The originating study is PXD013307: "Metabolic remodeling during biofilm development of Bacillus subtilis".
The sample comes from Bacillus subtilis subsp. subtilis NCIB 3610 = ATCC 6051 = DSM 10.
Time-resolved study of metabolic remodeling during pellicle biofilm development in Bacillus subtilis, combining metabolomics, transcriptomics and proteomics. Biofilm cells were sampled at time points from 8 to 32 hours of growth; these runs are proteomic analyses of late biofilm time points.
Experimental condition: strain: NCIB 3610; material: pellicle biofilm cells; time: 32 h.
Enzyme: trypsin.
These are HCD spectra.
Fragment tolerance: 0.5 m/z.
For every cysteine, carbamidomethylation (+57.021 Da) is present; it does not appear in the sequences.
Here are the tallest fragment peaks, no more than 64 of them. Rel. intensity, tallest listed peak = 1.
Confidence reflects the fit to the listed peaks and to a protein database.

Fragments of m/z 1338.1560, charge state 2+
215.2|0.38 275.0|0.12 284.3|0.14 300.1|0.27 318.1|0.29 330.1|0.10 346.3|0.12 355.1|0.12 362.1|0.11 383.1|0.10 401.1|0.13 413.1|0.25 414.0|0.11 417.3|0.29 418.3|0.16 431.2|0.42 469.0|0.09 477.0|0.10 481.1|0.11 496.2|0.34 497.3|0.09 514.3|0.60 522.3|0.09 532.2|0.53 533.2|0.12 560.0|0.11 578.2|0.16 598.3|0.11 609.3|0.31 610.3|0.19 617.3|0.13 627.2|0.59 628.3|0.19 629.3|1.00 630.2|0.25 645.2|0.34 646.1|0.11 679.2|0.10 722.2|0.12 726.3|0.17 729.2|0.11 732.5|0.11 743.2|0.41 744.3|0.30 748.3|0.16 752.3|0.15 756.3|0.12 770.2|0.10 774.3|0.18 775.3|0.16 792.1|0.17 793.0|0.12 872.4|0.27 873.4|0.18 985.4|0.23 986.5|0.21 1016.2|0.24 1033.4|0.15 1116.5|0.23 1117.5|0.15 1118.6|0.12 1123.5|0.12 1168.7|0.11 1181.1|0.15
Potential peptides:
  TITDTLFSTAMETFMLENPDAAKK (confidence 98%)
Chemical formula: C117H187N27O40S2 | Calculated mass: 2674.2870 Da | Cleavages seen: 10 of 23 | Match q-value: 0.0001 | Protein: DNA gyrase subunit B (gyrB, P05652) | Order not shown by the fragments: T1-I2, T3-D4, T5-L6, F7-F14, P19-D20, A22-K24
Interpreted peaks:
215.2|0.38 [b2] 275.0|0.12 [unassigned] 284.3|0.14 [unassigned] 300.1|0.27 [unassigned] 318.1|0.29 [unassigned] 330.1|0.10 [unassigned] 346.3|0.12 [y3] 355.1|0.12 [unassigned] 362.1|0.11 [unassigned] 383.1|0.10 [unassigned] 401.1|0.13 [unassigned] 413.1|0.25 [b4-H2O] 414.0|0.11 [unassigned] 417.3|0.29 [y4] 418.3|0.16 [unassigned] 431.2|0.42 [b4] 469.0|0.09 [unassigned] 477.0|0.10 [unassigned] 481.1|0.11 [unassigned] 496.2|0.34 [unassigned] 497.3|0.09 [unassigned] 514.3|0.60 [unassigned] 522.3|0.09 [unassigned] 532.2|0.53 [b5 or y5] 533.2|0.12 [unassigned] 560.0|0.11 [unassigned] 578.2|0.16 [unassigned] 598.3|0.11 [unassigned] 609.3|0.31 [unassigned] 610.3|0.19 [unassigned] 617.3|0.13 [a6] 627.2|0.59 [b6-H2O] 628.3|0.19 [b6-H2O iso1] 629.3|1.00 [y6] 630.2|0.25 [y6 iso1] 645.2|0.34 [b6] 646.1|0.11 [b6 iso1] 679.2|0.10 [unassigned] 722.2|0.12 [unassigned] 726.3|0.17 [y7-NH3] 729.2|0.11 [unassigned] 732.5|0.11 [unassigned] 743.2|0.41 [y7] 744.3|0.30 [unassigned] 748.3|0.16 [unassigned] 752.3|0.15 [unassigned] 756.3|0.12 [unassigned] 770.2|0.10 [unassigned] 774.3|0.18 [b7-H2O] 775.3|0.16 [unassigned] 792.1|0.17 [unassigned] 793.0|0.12 [unassigned] 872.4|0.27 [y8] 873.4|0.18 [y8 iso1] 985.4|0.23 [y9] 986.5|0.21 [unassigned] 1016.2|0.24 [y18^2] 1033.4|0.15 [b10-H2O] 1116.5|0.23 [y10] 1117.5|0.15 [y10 iso1] 1118.6|0.12 [unassigned] 1123.5|0.12 [unassigned] 1168.7|0.11 [unassigned] 1181.1|0.15 [unassigned]